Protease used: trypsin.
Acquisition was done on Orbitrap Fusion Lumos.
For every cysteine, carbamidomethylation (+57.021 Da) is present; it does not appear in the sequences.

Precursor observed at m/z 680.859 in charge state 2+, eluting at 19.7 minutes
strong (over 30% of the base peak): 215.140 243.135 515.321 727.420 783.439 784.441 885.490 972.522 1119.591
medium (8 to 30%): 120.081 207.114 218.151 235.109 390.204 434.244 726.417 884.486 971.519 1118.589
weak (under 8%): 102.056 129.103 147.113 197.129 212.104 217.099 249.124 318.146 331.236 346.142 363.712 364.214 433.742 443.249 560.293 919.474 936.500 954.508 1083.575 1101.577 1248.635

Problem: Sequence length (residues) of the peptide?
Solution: It has 13 residues.

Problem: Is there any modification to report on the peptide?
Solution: No, nothing to report.

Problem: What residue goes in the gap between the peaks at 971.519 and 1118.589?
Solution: The peaks are 147.070 apart, matching phenylalanine (F) with residue mass 147.068.

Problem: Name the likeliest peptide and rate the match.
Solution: LEFSTGPNPSIAK [firm, 99%]

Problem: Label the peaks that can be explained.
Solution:
y1: 147.113
y2: 218.151
y3: 331.236
y5: 515.321
y7: 726.417
y7^2: 363.712
y8: 783.439
y9: 884.486
y10: 971.519
y11: 1118.589
b2: 243.135
b3: 390.204
y1-H2O: 129.103
y9-H2O^2: 433.742
a2: 215.140
int. FS-CO: 207.114
int. PN: 212.104
int. FS-H2O: 217.099
int. FS: 235.109
E immonium: 102.056
F immonium: 120.081

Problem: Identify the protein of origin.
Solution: Protein-glutamine gamma-glutamyltransferase 4 (TGM4, P49221), residues 60 to 72.